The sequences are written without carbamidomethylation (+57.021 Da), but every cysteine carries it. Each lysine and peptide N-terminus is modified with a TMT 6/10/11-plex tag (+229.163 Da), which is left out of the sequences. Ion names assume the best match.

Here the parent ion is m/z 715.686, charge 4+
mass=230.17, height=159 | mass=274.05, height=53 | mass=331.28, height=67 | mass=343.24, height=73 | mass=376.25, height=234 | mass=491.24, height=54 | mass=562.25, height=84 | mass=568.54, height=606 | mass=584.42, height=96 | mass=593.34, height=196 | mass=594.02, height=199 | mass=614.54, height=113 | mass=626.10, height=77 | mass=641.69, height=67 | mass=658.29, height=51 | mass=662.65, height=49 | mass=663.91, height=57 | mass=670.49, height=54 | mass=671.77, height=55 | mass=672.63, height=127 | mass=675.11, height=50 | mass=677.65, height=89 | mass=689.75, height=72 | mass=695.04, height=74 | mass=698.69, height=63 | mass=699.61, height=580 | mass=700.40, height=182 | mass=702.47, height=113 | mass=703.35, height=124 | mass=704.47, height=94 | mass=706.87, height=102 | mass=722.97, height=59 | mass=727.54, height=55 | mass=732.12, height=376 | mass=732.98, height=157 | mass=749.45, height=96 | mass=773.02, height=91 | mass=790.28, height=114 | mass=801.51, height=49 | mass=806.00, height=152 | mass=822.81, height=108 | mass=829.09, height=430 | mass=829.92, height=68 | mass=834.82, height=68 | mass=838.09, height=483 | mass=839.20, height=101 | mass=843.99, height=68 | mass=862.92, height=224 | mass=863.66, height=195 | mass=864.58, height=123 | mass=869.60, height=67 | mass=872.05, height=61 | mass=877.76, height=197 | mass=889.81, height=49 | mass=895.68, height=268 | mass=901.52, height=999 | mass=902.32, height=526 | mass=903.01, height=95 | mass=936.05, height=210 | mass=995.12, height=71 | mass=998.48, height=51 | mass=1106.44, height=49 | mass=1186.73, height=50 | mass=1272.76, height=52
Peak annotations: 331.28: b1; 376.25: y1; 491.24: y2; 568.54: y6 2+; 593.34: b7 2+; 614.54: b4; 626.10: y7 2+; 699.61: b9 2+; 703.35: y4-H2O; 722.97: y9-H2O 2+; 727.54: b5; 732.12: y9 2+; 749.45: y14 3+; 806.00: b11 2+; 829.09: b17 3+ or y11-H2O 2+; 838.09: y11 2+; 843.99: y17 3+; 862.92: b12 2+
Likeliest peptide: TIGILTKPDLVDKGTEDK (prob. 99%)
PTMs: only the fixed ones
Explained intensity: 41%
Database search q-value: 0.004
From protein: Interferon-induced GTP-binding protein Mx1 (MX1, P20591)
Species: Homo sapiens
Measured neutral mass: 2858.715 Da

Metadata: Taxon: Homo sapiens. Enzymatic digestion was performed using trypsin. For these measurements the instrument was Orbitrap Fusion and fragmentation was done by CID. MS2 resolution: low (0.5 m/z tolerance).